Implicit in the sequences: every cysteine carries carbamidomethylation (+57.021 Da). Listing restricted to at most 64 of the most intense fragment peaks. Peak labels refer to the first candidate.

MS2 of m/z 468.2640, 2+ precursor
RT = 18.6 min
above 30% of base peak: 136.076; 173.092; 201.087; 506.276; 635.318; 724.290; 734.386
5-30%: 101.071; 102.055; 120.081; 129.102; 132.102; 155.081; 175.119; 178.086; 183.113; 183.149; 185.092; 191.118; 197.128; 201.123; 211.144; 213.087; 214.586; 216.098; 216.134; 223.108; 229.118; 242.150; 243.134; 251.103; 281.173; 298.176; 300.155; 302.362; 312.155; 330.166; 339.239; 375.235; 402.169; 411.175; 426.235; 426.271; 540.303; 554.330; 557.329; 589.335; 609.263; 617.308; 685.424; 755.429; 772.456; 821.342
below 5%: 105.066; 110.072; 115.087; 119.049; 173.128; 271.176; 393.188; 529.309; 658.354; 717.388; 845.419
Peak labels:
132.102,y1
557.329,y5
685.424,y6
772.456,y7
251.103,b2
589.335,b5
242.150,y2-H2O
243.134,y2-NH3
330.166,y3-NH3
540.303,y5-NH3
755.429,y7-NH3
658.354,b6-H2O
223.108,a2
298.176,int(PIS)
339.239,int(KPI)
426.235,int(PISQ)
426.271,int(SKPI)
101.071,Q immonium
136.076,Y immonium
Candidate: YSKPISQL
Confidence: probable
Modifications: none; Calculated mass: 934.5124 Da; Matched intensity: 27%; Source protein: D-alanyl-D-alanine carboxypeptidase (dacB, A0A128MI71)

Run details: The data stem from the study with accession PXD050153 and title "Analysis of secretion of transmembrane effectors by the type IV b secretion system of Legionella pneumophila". Species of origin: Legionella pneumophila. The peptides result from digestion with trypsin. Setup: Q Exactive, HCD.